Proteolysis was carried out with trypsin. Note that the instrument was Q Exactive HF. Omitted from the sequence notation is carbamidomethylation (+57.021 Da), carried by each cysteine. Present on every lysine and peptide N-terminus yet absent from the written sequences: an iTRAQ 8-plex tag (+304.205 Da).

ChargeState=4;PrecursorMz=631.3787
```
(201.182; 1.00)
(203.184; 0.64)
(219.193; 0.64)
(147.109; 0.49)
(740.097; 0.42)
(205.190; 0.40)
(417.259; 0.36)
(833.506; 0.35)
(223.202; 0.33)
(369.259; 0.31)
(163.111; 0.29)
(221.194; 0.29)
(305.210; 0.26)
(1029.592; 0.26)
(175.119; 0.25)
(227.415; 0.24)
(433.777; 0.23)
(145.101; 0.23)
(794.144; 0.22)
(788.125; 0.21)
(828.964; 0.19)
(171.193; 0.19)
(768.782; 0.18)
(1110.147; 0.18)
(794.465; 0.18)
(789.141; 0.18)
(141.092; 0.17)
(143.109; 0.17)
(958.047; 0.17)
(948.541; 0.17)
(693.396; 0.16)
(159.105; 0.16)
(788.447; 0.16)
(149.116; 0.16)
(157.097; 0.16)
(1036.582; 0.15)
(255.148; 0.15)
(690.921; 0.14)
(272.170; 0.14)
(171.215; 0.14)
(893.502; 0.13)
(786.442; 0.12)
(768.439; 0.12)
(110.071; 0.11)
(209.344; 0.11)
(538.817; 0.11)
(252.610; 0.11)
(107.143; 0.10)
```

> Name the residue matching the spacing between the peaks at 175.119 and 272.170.
Spacing 97.051 -> proline (P), residue mass 97.053.

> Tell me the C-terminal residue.
R, that is, arginine.

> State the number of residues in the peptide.
Peptide length = 10 residues.

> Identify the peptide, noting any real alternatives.
KEFEKDEKPR [very strong, 99%]

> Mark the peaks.
y1 = 175.119, y2-NH3 = 255.148, y2 = 272.170, tag ion = 305.210, b1(2+) = 369.259, y4(2+) = 417.259, b2(2+) = 433.777, y6(2+) = 690.921, y8(2+) = 828.964, y4 = 833.506, y9(2+) = 893.502, y5 = 948.541

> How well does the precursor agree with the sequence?
Theoretical m/z 631.3808; mass error -3.3 ppm.

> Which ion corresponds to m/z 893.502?
The annotation at m/z 893.502 is y9(2+), which stands for the last 9 residues (EFEKDEKPR), charge 2+.

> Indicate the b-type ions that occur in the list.
b1 and b2.